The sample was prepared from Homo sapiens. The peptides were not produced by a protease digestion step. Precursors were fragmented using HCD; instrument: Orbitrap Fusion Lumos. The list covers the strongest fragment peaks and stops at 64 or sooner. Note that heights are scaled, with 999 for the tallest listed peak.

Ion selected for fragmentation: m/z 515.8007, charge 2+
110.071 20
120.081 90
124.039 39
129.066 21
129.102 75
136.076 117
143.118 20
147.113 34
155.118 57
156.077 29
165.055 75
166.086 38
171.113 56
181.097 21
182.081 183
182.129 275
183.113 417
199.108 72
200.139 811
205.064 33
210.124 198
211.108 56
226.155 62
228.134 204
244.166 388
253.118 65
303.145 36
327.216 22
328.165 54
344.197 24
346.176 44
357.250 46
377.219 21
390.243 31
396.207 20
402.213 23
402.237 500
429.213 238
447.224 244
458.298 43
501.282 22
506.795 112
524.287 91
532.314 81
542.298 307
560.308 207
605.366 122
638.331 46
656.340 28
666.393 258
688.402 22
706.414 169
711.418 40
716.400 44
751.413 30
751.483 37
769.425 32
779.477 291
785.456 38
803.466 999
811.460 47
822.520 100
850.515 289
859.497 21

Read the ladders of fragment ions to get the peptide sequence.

A neutral mass of 1029.587 Da follows from the precursor at m/z 515.8007 with charge 2+.

y ladder, starting at 19.018 for water plus a proton, read from the C-terminus:
y1 147.113: +128.095 = K
y2 244.166: +97.053 = P
y3 357.250: +113.084 = L/I
y4 458.298: +101.048 = T
y5 605.366: +147.068 = F
y6 706.414: +101.048 = T
y7 803.466: +97.052 = P
Taking the last y ion from MH+ leaves 227.13 = a gap that could be A + R, or L/I + N, or Q + V

From these steps alone: {227.13}PTFTLPK. L = Leu or Ile.

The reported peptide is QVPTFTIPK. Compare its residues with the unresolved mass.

The gap of 227.13 is QV, calculated 227.127.
Peptide mass: 1029.586 Da (calculated).

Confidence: 99%
Peaks accounted for: 803.466 (y(7)); 200.139 (a(2)); 402.237 (y(7)^2); 244.166 (y(2)); 447.224 (int. PTFT); 560.308 (int. PTFTI); 228.134 (b(2)); 210.124 (b(2)-H2O); 706.414 (y(6)); 605.366 (y(5)); 506.795 (p-H2O^2); 120.081 (immonium F); 129.102 (y(1)-H2O); 199.108 (int. PT); 226.155 (y(2)-H2O); 211.108 (b(2)-NH3); 328.165 (int. PTF-H2O); 357.250 (y(3)); 346.176 (int. PTF); 458.298 (y(4)); 785.456 (y(7)-H2O); 147.113 (y(1)); 769.425 (b(7)-H2O); 656.340 (b(6)-H2O); 688.402 (y(6)-H2O); 181.097 (int. PT-H2O)
Probable co-eluting peptide: AVRPLELAY, charge 2, m/z 516.30; its peaks: 171.113 (b(2)); 182.081 (y(1)); 253.118 (y(2)); 327.216 (b(3)); 666.393 (b(6)); 779.477 (b(7)); 850.515 (b(8))